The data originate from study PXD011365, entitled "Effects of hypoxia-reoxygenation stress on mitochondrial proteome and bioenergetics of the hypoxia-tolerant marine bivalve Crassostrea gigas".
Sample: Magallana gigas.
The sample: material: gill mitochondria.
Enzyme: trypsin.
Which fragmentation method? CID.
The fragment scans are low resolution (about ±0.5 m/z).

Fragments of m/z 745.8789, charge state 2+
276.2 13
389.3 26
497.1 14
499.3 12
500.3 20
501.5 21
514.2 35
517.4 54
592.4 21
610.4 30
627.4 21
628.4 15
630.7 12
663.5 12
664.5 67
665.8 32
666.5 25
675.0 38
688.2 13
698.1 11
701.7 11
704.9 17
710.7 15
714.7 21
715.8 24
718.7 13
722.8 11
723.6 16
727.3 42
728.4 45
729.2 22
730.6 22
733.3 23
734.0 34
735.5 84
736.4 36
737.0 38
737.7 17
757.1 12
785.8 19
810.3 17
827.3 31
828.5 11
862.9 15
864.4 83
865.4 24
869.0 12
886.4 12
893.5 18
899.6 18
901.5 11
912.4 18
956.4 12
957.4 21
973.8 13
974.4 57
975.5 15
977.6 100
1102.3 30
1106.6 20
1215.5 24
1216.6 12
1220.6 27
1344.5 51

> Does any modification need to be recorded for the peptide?
Negative.

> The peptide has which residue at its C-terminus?
It is lysine (K).

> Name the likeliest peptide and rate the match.
* AAQNELEAFQLEK - confident, 99%

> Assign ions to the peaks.
276.2 y2, 389.3 y3, 517.4 y4, 664.5 y5, 735.5 y6, 864.4 y7, 977.6 y8, 1106.6 y9, 1220.6 y10, 675.0 y11²⁺, 710.7 y12²⁺, 514.2 b5, 627.4 b6, 827.3 b8, 974.4 b9, 1102.3 b10, 1215.5 b11, 1344.5 b12, 499.3 y4-H2O, 500.3 y4-NH3, 497.1 b5-NH3, 956.4 b9-H2O, 957.4 b9-NH3, 737.0 p-H2O²⁺, 736.4 y6 M+1, 865.4 y7 M+1, 975.5 b9 M+1, 1216.6 b11 M+1

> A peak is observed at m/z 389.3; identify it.
The peak at m/z 389.3 belongs to y3, i.e. the last 3 residues (LEK), charge 1+.

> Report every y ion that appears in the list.
y2, y3, y4, y5, y6, y7, y8, y9, y10, y11 and y12.